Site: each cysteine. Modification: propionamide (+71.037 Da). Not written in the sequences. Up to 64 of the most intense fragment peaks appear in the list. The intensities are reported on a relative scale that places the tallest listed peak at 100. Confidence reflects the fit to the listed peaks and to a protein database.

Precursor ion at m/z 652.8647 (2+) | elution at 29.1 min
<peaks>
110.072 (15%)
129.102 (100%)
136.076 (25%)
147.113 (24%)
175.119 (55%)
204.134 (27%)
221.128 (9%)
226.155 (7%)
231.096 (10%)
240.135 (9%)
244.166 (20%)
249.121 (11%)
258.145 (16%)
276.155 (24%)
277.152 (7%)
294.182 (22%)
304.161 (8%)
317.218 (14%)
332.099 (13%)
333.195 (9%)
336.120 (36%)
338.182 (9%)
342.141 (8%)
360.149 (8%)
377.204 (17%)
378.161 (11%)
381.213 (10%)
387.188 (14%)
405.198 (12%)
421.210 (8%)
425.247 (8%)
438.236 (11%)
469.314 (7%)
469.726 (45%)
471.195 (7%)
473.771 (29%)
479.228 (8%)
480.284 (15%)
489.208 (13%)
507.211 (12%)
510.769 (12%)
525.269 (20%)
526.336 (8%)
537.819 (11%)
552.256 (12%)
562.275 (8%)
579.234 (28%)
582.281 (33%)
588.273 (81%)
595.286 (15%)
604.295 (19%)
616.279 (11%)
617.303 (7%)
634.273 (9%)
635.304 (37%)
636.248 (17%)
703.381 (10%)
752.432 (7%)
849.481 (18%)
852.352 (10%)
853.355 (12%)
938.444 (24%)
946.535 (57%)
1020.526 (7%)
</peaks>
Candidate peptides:
- TEKPPPEPGKPK [98%]
Formula: C59H97N15O18
Monoisotopic mass: 1303.7136 Da
Mass error: +1.0 ppm
Bonds covered: 7 of 11
Organism: Homo sapiens
Measured neutral mass: 1303.715 Da
Assigned peaks: y1-H2O 129.102 | y9 946.535 | y9++ 473.771 | y1 147.113 | y2 244.166 | y8 849.481 | y10++ 537.819 | b4-H2O 438.236 | b2 231.096 | y5 526.336 | y8++ 425.247 | y7 752.432 | y2-H2O 226.155

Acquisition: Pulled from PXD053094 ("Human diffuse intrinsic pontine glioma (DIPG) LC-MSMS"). organism=Homo sapiens. Experimental condition: material: anti-Flag immunoprecipitate from whole-cell lysate; extract: Flag affinity pull-down, SDS-PAGE gel bands. Digestion: trypsin. Instrument and fragmentation method: Q Exactive HF, HCD.